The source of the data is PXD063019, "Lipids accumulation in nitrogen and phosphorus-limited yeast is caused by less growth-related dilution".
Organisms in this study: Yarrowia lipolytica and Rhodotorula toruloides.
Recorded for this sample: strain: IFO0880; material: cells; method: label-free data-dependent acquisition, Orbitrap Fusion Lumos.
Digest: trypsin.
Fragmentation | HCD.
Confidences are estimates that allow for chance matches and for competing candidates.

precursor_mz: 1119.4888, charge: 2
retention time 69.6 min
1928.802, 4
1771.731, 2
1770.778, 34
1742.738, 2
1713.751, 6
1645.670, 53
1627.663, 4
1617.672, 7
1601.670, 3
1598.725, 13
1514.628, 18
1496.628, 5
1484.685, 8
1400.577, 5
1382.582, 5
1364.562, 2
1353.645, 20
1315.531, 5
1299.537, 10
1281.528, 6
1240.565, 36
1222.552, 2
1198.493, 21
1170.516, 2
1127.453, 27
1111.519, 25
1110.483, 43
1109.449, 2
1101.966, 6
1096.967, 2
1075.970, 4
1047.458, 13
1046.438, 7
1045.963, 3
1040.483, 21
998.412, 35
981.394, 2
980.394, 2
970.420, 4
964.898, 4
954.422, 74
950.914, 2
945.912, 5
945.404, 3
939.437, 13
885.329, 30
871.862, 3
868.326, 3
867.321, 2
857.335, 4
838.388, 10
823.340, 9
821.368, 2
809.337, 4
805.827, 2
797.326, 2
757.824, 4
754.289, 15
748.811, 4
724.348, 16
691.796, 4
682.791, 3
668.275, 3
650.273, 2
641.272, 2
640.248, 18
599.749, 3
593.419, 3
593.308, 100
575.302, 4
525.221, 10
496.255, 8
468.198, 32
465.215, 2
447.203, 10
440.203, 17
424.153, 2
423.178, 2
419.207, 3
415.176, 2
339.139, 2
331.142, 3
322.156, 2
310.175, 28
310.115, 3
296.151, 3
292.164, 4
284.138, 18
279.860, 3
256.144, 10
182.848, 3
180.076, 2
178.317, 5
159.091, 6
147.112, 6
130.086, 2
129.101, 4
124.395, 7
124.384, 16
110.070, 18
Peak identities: y1 +K at 147.112; y2 +Y at 310.175; y3 +W at 496.255; y4 +P at 593.308; y5 +M at 724.348; y6 +N at 838.388; y7 +T at 939.437; y8 +T at 1040.483; y9 +A at 1111.519; y10 +E at 1240.565; y11 +I at 1353.645; y12 +M at 1484.685; y13 +N at 1598.725; y14 +D at 1713.751; y15 +G at 1770.778; y16^2+ +H at 954.422; y17^2+ +W at 1047.458; y18^2+ +G at 1075.970; b3 +SGW at 331.142; b4 +H at 468.198; b5 +G at 525.221; b6 +D at 640.248; b7 +N at 754.289; b8 +M at 885.329; b9 +I at 998.412; b10 +E at 1127.453; b11 +A at 1198.493; b11^2+ at 599.749; b12 +T at 1299.537; b12^2+ at 650.273; b13 +T at 1400.577; b14 +N at 1514.628; b14^2+ at 757.824; b15 +M at 1645.670; b15^2+ at 823.340; b16 +P at 1742.738; b16^2+ at 871.862; b17 +W at 1928.802; b17^2+ at 964.898; b18^2+ +Y at 1046.438; y1-18 at 129.101; y1-17 at 130.086; y2-18 at 292.164; y6-17 at 821.368; y10-18 at 1222.552; y16-17^2+ at 945.912; b8-18 at 867.321; b9-18 at 980.394; b9-17 at 981.394; b10-18 at 1109.449; b12-18 at 1281.528; b12-18^2+ at 641.272; b13-18 at 1382.582; b13-18^2+ at 691.796; b14-18 at 1496.628; b14-18^2+ at 748.811; b15-18 at 1627.663; a4 at 440.203; a8 at 857.335; a9 at 970.420; a15 at 1617.672; prec-18^2+ at 1110.483; internal-PW-28 at 256.144; internal-PW at 284.138; internal-HGD at 310.115; internal-MPW at 415.176; internal-HGDN at 424.153; internal-PWY at 447.203; immonium H at 110.070; immonium W at 159.091
Best candidate: SGWHGDNMIEATTNMPWYK [0.99]
Modified residues: none; Calculated monoisotopic mass: 2236.9670 Da; Precursor error: -1.8 ppm; Share of listed intensity explained: 90%; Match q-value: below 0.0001; Peptide ends: one end was not made by the enzyme